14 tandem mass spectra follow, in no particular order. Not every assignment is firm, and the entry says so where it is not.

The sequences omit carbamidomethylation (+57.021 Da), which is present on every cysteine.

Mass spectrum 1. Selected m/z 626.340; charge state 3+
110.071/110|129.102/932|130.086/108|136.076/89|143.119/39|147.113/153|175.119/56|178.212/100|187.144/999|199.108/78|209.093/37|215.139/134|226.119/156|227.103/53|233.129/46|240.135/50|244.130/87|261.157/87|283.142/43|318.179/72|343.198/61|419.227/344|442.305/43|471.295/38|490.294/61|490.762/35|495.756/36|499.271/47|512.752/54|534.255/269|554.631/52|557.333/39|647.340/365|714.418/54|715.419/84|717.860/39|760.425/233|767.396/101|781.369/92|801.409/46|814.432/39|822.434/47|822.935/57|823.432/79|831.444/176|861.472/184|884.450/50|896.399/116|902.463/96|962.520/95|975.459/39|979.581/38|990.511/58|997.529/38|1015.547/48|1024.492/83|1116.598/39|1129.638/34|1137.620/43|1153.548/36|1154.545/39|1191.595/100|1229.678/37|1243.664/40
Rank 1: TIKVDKDNTTIIN(deam)TGNK with an M+1 precursor
Certainty: 99%
Competing matches: none
PTMs: deamidation on N13 | Calculated monoisotopic mass: 1874.9949 Da | Measured neutral mass: 1875.998 Da (M+1 peak)
Peak annotations: 129.102 is y1-H2O | 130.086 is y1-NH3 | 147.113 is y1 | 187.144 is a2 | 215.139 is b2 | 244.130 is y2-NH3 | 261.157 is y2 | 318.179 is y3 | 343.198 is int(KVD) | 419.227 is y4 | 442.305 is b4 | 471.295 is int(KVDK) | 499.271 is b9-H2O++ | 534.255 is y5 | 554.631 is y15+++ | 557.333 is b5 | 647.340 is y6 | 717.860 is y13++ | 760.425 is y7 | 767.396 is y14++ | 822.434 is y15-H2O++ | 822.935 is y15-NH3++ | 823.432 is y15-NH3++ 13C | 831.444 is y15++ | 861.472 is y8 | 962.520 is y9 | 997.529 is b9-H2O | 1015.547 is b9 | 1116.598 is b10 | 1191.595 is y11 | 1229.678 is b11

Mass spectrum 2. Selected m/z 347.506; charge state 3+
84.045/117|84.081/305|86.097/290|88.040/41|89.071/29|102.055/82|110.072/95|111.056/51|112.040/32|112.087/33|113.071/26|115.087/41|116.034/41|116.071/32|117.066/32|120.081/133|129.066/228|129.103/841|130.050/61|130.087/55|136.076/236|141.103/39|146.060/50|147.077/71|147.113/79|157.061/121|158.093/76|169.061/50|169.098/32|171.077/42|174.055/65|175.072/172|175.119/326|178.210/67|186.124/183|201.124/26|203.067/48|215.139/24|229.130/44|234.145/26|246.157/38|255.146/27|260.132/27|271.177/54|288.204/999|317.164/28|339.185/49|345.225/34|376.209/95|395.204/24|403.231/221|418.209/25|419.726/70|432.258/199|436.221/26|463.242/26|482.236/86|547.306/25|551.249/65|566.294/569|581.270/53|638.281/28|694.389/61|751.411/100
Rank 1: N(deam)SSGKYDLR
Certainty: 99%
Competing matches: none
PTMs: deamidation on N1 | Calculated monoisotopic mass: 1039.4934 Da | Measured neutral mass: 1039.496 Da
Peak annotations: 84.081 is immonium K-NH3 | 86.097 is immonium L/I | 88.040 is a1 | 112.087 is immonium R-NH3 | 136.076 is immonium Y | 158.093 is y1-NH3 | 175.072 is a2 | 175.119 is y1 | 186.124 is int(GK) | 203.067 is b2 | 271.177 is y2-NH3 | 288.204 is y2 | 339.185 is y5-NH3++ | 376.209 is y6++ | 403.231 is y3 | 419.726 is y7++ | 436.221 is int(SGKY) | 463.242 is y8++ | 566.294 is y4 | 638.281 is b6 | 694.389 is y5 | 751.411 is y6

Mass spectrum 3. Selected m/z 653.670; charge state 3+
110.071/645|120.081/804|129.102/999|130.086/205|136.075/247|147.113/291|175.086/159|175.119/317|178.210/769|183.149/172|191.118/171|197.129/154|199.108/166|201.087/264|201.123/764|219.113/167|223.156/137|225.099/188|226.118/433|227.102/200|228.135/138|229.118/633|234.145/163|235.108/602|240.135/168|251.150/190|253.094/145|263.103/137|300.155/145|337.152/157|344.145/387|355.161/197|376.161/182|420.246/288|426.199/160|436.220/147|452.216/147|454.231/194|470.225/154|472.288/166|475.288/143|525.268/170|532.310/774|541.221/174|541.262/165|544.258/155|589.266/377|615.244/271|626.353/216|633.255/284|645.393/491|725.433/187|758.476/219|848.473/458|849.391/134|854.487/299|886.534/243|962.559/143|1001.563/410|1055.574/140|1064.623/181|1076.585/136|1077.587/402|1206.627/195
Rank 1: no peptide assigned
Measured neutral mass: 1957.988 Da

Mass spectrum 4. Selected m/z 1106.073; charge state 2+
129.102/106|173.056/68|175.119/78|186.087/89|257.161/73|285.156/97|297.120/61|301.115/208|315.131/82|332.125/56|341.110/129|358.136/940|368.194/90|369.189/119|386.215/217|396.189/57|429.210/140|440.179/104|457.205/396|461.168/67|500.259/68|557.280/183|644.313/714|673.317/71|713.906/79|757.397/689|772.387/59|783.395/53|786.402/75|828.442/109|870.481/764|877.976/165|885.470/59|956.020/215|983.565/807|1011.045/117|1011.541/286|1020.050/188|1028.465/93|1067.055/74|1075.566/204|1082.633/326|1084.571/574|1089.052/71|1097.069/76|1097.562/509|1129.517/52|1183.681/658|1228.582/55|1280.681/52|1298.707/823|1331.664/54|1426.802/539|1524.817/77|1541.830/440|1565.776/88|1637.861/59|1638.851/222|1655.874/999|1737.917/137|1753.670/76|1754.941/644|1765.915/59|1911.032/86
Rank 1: (ac)-EQ(deam)GVVNDKDTVIIISGNPNR
Certainty: 90%
Competing matches: none
PTMs: acetylation on the N-terminus and deamidation on Q2 | Calculated monoisotopic mass: 2210.1179 Da | Measured neutral mass: 2210.131 Da
Peak annotations: 175.119 is y1 | 369.189 is y3-NH3 | 386.215 is y3 | 500.259 is y4 | 557.280 is y5 | 644.313 is y6 | 713.906 is y13++ | 757.397 is y7 | 828.442 is y15++ | 870.481 is y8 | 877.976 is y16++ | 956.020 is y18++ | 983.565 is y9 | 1011.541 is y19-H2O++ | 1082.633 is y10 | 1097.069 is parent-H2O++ | 1097.562 is parent-NH3++ | 1183.681 is y11 | 1228.582 is b11 | 1298.707 is y12 | 1426.802 is y13 | 1524.817 is y14-NH3 | 1541.830 is y14 | 1638.851 is y15-NH3 | 1655.874 is y15 | 1737.917 is y16-NH3 | 1754.941 is y16 | 1911.032 is y18

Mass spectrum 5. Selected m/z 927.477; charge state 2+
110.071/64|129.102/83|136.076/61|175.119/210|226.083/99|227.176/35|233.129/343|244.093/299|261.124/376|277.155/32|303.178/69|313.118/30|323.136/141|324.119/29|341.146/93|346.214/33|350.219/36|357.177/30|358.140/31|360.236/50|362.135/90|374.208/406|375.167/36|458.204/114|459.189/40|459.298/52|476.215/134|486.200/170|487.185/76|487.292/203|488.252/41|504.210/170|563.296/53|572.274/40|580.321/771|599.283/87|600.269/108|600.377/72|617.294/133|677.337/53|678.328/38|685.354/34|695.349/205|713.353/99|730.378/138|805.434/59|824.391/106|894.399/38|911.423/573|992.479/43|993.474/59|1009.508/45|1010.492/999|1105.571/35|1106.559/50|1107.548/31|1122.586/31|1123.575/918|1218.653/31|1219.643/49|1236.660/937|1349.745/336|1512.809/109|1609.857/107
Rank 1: ENPYLLIVSEN(deam)GYGKR with an M+1 precursor
Certainty: 99%
Competing matches: none
PTMs: deamidation on N11 | Calculated monoisotopic mass: 1851.9367 Da | Measured neutral mass: 1852.939 Da (M+1 peak)
Peak annotations: 136.076 is immonium Y | 175.119 is y1 | 226.083 is b2-H2O | 227.176 is int(LL) | 233.129 is int(PY-CO) | 244.093 is b2 | 261.124 is int(PY) | 277.155 is int(YL) | 323.136 is b3-H2O | 324.119 is b3-NH3 | 341.146 is b3 | 360.236 is y3 | 374.208 is int(PYL) | 375.167 is int(NPY) | 476.215 is a4 | 486.200 is b4-H2O | 487.185 is b4-NH3 | 487.292 is int(PYLL) | 488.252 is int(NPYL) | 504.210 is b4 | 563.296 is y5-NH3 | 580.321 is y5 | 599.283 is b5-H2O | 600.269 is b5-NH3 | 600.377 is int(PYLLI) | 617.294 is b5 | 678.328 is y6-NH3 | 695.349 is y6 | 713.353 is b6-NH3 | 730.378 is b6 | 805.434 is y14++ | 824.391 is y7 | 894.399 is y8-NH3 | 911.423 is y8 | 992.479 is y9-H2O | 993.474 is y9-NH3 | 1010.492 is y9 | 1105.571 is y10-H2O | 1106.559 is y10-NH3 | 1107.548 is y10-NH3 13C | 1123.575 is y10 | 1218.653 is y11-H2O | 1219.643 is y11-NH3 | 1236.660 is y11 | 1349.745 is y12 | 1512.809 is y13 | 1609.857 is y14

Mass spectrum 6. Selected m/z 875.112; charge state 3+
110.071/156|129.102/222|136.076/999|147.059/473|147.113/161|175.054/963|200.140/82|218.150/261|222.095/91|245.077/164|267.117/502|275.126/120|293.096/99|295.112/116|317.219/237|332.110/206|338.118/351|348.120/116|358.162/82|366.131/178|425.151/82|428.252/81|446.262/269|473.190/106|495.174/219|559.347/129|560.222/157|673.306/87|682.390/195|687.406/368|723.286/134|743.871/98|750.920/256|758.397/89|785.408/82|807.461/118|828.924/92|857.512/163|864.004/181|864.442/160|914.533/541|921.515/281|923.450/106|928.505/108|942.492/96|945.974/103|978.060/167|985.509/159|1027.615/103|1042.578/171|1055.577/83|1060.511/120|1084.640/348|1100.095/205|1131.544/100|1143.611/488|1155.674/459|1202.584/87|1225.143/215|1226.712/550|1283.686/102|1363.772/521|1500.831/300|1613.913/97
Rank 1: (ac)-MYSDEIDIIHHAAGLGGIGAIEVAK with an M+1 precursor
Certainty: 99%
Competing matches: none
PTMs: acetylation on the N-terminus | Calculated monoisotopic mass: 2621.3159 Da | Measured neutral mass: 2622.314 Da (M+1 peak)
Peak annotations: 110.071 is immonium H | 129.102 is y1-H2O | 136.076 is immonium Y | 147.113 is y1 | 200.140 is y2-H2O | 218.150 is y2 | 245.077 is int(DE) | 275.126 is int(HH) | 317.219 is y3 | 332.110 is int(SDE) | 348.120 is int(YSD-H2O) | 358.162 is int(DEI) | 366.131 is int(YSD) | 428.252 is y4-H2O | 446.262 is y4 | 473.190 is int(DEID) | 495.174 is int(YSDE) | 559.347 is y5 | 682.390 is y15++ | 687.406 is y7 | 750.920 is y16++ | 807.461 is y17++ | 857.512 is y9 | 864.004 is y18++ | 914.533 is y10 | 921.515 is y19++ | 978.060 is y20++ | 1027.615 is y11 | 1042.578 is y21++ | 1084.640 is y12 | 1100.095 is y22++ | 1143.611 is y23++ | 1155.674 is y13 | 1225.143 is y24++ | 1226.712 is y14 | 1363.772 is y15 | 1500.831 is y16 | 1613.913 is y17

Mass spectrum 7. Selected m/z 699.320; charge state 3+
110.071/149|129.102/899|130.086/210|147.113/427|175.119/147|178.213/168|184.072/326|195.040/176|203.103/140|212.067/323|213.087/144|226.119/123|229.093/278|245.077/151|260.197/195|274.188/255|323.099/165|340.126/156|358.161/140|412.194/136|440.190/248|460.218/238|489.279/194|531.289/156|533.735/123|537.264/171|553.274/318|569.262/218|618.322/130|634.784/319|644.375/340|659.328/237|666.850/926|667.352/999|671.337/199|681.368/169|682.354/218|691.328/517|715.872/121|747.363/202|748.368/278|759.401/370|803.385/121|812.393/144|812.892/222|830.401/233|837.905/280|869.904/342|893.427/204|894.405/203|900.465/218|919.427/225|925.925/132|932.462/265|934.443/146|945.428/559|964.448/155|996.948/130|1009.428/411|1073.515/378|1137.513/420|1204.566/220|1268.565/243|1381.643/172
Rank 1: NNQDEILMKDM(ox)EEARDK with an M+1 precursor
Certainty: 98%
Competing matches: none
PTMs: oxidation on M11 | Calculated monoisotopic mass: 2093.9358 Da | Measured neutral mass: 2094.938 Da (M+1 peak)
Peak annotations: 129.102 is y1-H2O | 130.086 is y1-NH3 | 147.113 is y1 | 212.067 is b2-NH3 | 229.093 is b2 | 340.126 is b3-NH3 | 358.161 is int(DEI) | 489.279 is y4 | 537.264 is y9-CH4SO++ | 569.262 is y9++ | 618.322 is y5 | 634.784 is y10++ | 659.328 is y11-CH4SO++ | 691.328 is y11++ | 747.363 is y6 | 748.368 is y6 13C | 803.385 is y13-H2O++ | 812.393 is y13++ | 812.892 is y13++ 13C | 830.401 is y7-CH4SO | 837.905 is y14-CH4SO++ | 869.904 is y14++ | 894.405 is y7 | 945.428 is y8-CH4SO | 1009.428 is y8 | 1073.515 is y9-CH4SO | 1137.513 is y9 | 1204.566 is y10-CH4SO | 1268.565 is y10 | 1381.643 is y11

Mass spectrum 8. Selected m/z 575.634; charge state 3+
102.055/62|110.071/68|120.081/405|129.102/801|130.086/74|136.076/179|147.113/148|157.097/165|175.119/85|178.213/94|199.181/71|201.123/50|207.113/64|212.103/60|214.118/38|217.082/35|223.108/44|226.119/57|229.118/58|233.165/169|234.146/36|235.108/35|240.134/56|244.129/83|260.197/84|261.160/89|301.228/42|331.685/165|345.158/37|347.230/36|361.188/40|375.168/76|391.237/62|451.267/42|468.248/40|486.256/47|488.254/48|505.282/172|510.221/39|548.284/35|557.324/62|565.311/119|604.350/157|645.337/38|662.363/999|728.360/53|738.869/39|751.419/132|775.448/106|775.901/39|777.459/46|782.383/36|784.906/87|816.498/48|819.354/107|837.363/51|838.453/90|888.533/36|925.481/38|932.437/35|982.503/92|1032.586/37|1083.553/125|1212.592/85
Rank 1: (ac)-ILDKETGSSFVNMIK with an M+1 precursor
Certainty: 99%
Competing matches: none
PTMs: acetylation on the N-terminus | Calculated monoisotopic mass: 1722.8862 Da | Measured neutral mass: 1723.880 Da (M+1 peak)
Peak annotations: 102.055 is immonium E | 120.081 is immonium F | 129.102 is y1-H2O | 130.086 is y1-NH3 | 147.113 is y1 | 260.197 is y2 | 345.158 is int(VNM) | 361.188 is int(FVN) | 391.237 is y3 | 486.256 is int(LDKE) | 488.254 is y4-NH3 | 505.282 is y4 | 604.350 is y5 | 728.360 is y13++ | 751.419 is y6 | 775.901 is y14-H2O++ | 784.906 is y14++ | 838.453 is y7 | 925.481 is y8 | 982.503 is y9 | 1083.553 is y10 | 1212.592 is y11

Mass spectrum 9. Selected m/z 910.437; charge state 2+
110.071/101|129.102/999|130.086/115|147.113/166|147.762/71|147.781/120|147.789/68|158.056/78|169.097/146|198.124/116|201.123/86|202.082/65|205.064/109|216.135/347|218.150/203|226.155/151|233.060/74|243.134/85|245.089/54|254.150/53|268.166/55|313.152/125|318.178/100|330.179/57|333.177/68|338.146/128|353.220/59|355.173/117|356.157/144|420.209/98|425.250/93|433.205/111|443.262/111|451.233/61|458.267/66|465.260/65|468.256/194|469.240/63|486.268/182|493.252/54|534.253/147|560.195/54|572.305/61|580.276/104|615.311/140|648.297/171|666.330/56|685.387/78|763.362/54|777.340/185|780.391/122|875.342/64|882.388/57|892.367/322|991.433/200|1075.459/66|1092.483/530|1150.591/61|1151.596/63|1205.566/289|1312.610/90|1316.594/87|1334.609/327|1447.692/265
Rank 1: (ac)-N(deam)SKLEITVDENNSDAK
Certainty: 99%
Competing matches: none
PTMs: acetylation on the N-terminus and deamidation on N1 | Calculated monoisotopic mass: 1818.8483 Da | Measured neutral mass: 1818.859 Da
Peak annotations: 129.102 is y1-H2O | 130.086 is y1-NH3 | 147.113 is y1 | 198.124 is int(SK-H2O) | 201.123 is y2-NH3 | 202.082 is int(NS) | 216.135 is int(SK) | 218.150 is y2 | 243.134 is int(LE) | 333.177 is y3 | 420.209 is y4 | 458.267 is int(SKLE) | 534.253 is y5 | 648.297 is y6 | 777.340 is y7 | 875.342 is y8-NH3 | 892.367 is y8 | 991.433 is y9 | 1075.459 is y10-NH3 | 1092.483 is y10 | 1205.566 is y11 | 1316.594 is y12-H2O | 1334.609 is y12 | 1447.692 is y13

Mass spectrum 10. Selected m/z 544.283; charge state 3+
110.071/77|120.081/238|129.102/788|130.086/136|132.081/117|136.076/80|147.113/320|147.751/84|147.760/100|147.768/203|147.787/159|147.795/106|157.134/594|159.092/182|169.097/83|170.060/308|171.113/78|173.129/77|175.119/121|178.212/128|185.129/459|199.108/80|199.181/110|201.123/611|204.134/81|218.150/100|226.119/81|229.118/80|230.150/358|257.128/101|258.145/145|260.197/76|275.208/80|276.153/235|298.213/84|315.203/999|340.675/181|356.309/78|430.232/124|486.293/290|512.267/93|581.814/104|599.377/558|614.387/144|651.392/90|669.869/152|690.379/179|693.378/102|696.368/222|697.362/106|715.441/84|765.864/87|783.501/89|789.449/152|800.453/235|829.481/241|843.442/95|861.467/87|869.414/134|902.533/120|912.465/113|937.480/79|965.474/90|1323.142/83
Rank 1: unknown
Measured neutral mass: 1629.827 Da

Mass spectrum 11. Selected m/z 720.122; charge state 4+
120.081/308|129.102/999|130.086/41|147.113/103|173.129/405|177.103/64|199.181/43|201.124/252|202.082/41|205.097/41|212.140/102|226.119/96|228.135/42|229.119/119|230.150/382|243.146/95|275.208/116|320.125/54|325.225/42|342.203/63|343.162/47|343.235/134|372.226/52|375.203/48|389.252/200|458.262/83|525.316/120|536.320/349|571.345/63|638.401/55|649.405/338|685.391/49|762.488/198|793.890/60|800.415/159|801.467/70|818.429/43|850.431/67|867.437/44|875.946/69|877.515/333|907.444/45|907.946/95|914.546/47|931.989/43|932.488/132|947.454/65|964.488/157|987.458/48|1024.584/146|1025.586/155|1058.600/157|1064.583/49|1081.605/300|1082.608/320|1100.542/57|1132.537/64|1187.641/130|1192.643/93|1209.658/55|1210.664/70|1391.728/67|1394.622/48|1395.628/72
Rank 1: not identified
Measured neutral mass: 2876.459 Da

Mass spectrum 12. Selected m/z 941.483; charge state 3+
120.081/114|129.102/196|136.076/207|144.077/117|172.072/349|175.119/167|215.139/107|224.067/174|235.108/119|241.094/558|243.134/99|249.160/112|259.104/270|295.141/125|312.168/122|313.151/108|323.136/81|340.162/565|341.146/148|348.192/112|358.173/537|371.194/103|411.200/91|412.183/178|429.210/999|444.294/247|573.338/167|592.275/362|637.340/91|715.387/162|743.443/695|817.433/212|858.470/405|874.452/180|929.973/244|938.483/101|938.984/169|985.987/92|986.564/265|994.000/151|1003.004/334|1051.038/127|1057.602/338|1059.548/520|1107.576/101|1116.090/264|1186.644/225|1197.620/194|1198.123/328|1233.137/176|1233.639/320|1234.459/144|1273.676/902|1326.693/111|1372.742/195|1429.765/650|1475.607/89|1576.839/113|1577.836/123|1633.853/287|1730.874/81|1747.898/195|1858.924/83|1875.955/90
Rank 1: (ac)-Q(deam)SVAYILEQNGFGVSEAKDGLEGVLR
Certainty: 90%
Competing matches: none
PTMs: acetylation on the N-terminus and deamidation on Q1 | Calculated monoisotopic mass: 2821.4134 Da | Measured neutral mass: 2821.427 Da
Peak annotations: 120.081 is immonium F | 136.076 is immonium Y | 144.077 is int(NG-CO) | 172.072 is int(NG) | 175.119 is y1 | 215.139 is int(LE-CO) | 235.108 is int(AY) | 243.134 is int(LE) | 348.192 is int(AYI) | 371.194 is int(LEQ) | 444.294 is y4 | 573.338 is y5 | 637.340 is y12++ | 715.387 is y14++ | 743.443 is y7 | 817.433 is y16++ | 858.470 is y8 | 874.452 is y17++ | 929.973 is y18-NH3++ | 938.483 is y18++ | 938.984 is y18++ 13C | 986.564 is y9 | 994.000 is y19-H2O++ | 1003.004 is y19++ | 1051.038 is y20-NH3++ | 1057.602 is y10 | 1059.548 is y20++ | 1107.576 is y21-NH3++ | 1116.090 is y21++ | 1186.644 is y11 | 1197.620 is y22++ | 1198.123 is y22++ 13C | 1233.137 is y23++ | 1233.639 is y23++ 13C | 1273.676 is y12 | 1372.742 is y13 | 1429.765 is y14 | 1576.839 is y15 | 1577.836 is y15 13C | 1633.853 is y16 | 1730.874 is y17-NH3 | 1747.898 is y17 | 1858.924 is y18-NH3 | 1875.955 is y18

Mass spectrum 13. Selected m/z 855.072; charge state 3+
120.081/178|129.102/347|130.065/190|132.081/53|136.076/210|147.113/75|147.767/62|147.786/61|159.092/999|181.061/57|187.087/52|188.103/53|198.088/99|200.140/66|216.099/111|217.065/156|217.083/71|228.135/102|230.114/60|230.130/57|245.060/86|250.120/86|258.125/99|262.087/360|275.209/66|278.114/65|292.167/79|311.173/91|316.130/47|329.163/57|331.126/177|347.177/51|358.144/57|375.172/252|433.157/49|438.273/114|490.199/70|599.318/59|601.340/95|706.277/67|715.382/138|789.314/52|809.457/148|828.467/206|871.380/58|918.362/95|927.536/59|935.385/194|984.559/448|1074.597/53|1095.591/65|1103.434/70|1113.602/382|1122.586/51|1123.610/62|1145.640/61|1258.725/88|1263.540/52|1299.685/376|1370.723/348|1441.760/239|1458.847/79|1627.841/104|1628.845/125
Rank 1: M(ox)NIDTDTQWAAWEGVLNYYKK with an M+1 precursor
Certainty: 99%
Competing matches: none
PTMs: oxidation on M1 | Calculated monoisotopic mass: 2561.1897 Da | Measured neutral mass: 2562.194 Da (M+1 peak)
Peak annotations: 129.102 is y1-H2O | 136.076 is immonium Y | 147.113 is y1 | 159.092 is immonium W | 198.088 is b2-CH4SO | 200.140 is int(NI-CO) | 217.083 is int(DT) | 228.135 is int(NI) | 230.114 is int(TQ) | 230.130 is int(WA-CO) | 245.060 is b2-NH3 | 250.120 is int(NY-CO) | 258.125 is int(WA) | 262.087 is b2 | 275.209 is y2 | 278.114 is int(NY) | 292.167 is int(YK) | 311.173 is b3-CH4SO | 316.130 is int(WE) | 329.163 is int(WAA) | 347.177 is a3 | 358.144 is b3-NH3 | 375.172 is b3 | 433.157 is int(DTDT) | 438.273 is y3 | 490.199 is b4 | 601.340 is y4 | 706.277 is b6 | 715.382 is y5 | 789.314 is b7-H2O | 828.467 is y6 | 871.380 is b8-CH4SO | 918.362 is b8-NH3 | 927.536 is y7 | 935.385 is b8 | 984.559 is y8 | 1095.591 is y9-H2O | 1113.602 is y9 | 1263.540 is b11 | 1299.685 is y10 | 1370.723 is y11 | 1441.760 is y12 | 1627.841 is y13 | 1628.845 is y13 13C

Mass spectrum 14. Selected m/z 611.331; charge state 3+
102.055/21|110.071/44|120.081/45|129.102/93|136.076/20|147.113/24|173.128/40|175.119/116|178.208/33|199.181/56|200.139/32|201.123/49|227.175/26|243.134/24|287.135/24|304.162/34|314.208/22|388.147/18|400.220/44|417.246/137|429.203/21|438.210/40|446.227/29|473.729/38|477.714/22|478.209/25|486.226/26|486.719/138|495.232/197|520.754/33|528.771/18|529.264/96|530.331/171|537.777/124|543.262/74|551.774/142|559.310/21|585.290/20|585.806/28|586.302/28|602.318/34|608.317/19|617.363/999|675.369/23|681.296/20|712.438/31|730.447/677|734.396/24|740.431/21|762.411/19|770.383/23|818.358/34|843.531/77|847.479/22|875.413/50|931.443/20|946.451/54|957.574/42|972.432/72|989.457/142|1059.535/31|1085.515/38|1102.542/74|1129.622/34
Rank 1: unassigned
Measured neutral mass: 1830.971 Da

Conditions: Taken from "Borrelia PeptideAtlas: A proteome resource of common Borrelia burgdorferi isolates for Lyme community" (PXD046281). Sampled organism(s): Borreliella burgdorferi.